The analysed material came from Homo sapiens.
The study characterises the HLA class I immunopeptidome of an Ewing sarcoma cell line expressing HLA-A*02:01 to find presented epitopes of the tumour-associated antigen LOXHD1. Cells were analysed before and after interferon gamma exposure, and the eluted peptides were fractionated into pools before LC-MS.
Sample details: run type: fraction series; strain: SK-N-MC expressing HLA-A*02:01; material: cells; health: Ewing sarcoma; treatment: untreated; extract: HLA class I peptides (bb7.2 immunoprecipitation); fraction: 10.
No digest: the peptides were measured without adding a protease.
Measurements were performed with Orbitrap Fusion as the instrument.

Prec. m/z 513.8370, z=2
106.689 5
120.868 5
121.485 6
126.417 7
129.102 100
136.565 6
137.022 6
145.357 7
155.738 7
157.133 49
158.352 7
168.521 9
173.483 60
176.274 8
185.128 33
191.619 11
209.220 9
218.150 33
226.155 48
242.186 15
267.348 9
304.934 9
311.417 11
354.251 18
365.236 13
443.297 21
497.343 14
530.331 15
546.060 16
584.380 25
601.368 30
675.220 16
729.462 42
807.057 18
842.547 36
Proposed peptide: ALLKASPKKA
Probability correct: 99%
PTMs: none
Theoretical neutral mass: 1025.6597 Da
Intensity explained: 54%
Bond coverage: 6 of 9
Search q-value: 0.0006
Protein match: Large ribosomal subunit protein eL14 (RPL14, P50914)
Organism: Homo sapiens
Neutral mass: 1025.659 Da
Order taken from the database: A1-L2, P7-K8, K9-A10
Ions assigned:
106.689 5 ?
120.868 5 ?
121.485 6 ?
126.417 7 ?
129.102 100 ?
136.565 6 ?
137.022 6 ?
145.357 7 ?
155.738 7 ?
157.133 49 a2
158.352 7 ?
168.521 9 ?
173.483 60 ?
176.274 8 ?
185.128 33 b2
191.619 11 ?
209.220 9 ?
218.150 33 y2
226.155 48 PK internal
242.186 15 LK internal
267.348 9 ?
304.934 9 ?
311.417 11 ?
354.251 18 PKK internal
365.236 13 y7^2+
443.297 21 y4
497.343 14 b5
530.331 15 y5
546.060 16 ?
584.380 25 b6
601.368 30 y6
675.220 16 ?
729.462 42 y7
807.057 18 ?
842.547 36 y8